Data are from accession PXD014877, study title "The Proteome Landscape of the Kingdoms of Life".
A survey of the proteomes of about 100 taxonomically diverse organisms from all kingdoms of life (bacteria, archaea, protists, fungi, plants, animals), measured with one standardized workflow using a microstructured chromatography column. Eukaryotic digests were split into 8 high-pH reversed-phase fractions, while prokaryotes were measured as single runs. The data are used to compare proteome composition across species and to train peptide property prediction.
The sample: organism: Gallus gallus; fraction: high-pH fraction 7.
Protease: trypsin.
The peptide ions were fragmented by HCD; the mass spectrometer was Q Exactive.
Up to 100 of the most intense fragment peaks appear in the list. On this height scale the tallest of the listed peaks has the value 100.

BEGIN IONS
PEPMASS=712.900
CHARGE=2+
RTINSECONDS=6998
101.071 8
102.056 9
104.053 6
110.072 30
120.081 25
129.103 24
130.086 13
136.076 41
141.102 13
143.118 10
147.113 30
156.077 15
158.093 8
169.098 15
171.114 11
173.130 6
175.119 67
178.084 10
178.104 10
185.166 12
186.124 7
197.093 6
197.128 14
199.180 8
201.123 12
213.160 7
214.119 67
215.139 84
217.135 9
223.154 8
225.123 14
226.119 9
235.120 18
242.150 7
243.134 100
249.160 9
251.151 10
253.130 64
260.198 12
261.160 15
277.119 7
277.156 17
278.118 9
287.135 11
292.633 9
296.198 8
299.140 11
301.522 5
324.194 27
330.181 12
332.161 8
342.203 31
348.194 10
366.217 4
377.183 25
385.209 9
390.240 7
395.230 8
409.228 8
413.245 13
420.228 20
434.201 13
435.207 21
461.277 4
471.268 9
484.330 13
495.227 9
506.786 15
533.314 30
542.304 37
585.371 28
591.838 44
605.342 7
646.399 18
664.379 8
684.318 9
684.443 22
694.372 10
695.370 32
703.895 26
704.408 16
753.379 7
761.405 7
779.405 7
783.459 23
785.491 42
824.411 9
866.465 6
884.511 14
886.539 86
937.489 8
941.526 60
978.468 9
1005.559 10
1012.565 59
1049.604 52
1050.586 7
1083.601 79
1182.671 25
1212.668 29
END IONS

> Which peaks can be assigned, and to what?
mz,ion
147.113,y1+
260.198,y2+
420.228,y3+
533.314,y4+
646.399,y5+
783.459,y6+
884.511,y7+
941.526,y8+
471.268,y8++
1012.565,y9+
506.786,y9++
1083.601,y10+
542.304,y10++
1182.671,y11+
591.838,y11++
243.134,b2+
342.203,b3+
413.245,b4+
779.405,b8+
129.103,y1-H2O+
130.086,y1-NH3+
225.123,b2-H2O+
324.194,b3-H2O+
395.230,b4-H2O+
761.405,b8-H2O+
102.056,a1+
215.139,a2+
703.895,precursor-H2O++
143.118,int. VA-CO
171.114,int. VA
185.166,int. LV-CO
213.160,int. LV
223.154,int. HI-CO
242.150,int. VAA
251.151,int. HI
110.072,imm. H

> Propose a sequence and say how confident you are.
ELVAAGTHILC[Carbamidomethyl]IK
Probability: 0.99
Alternatives: none

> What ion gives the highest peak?
That peak, m/z 243.134, is b2+: the first 2 residues (EL), charge 1+.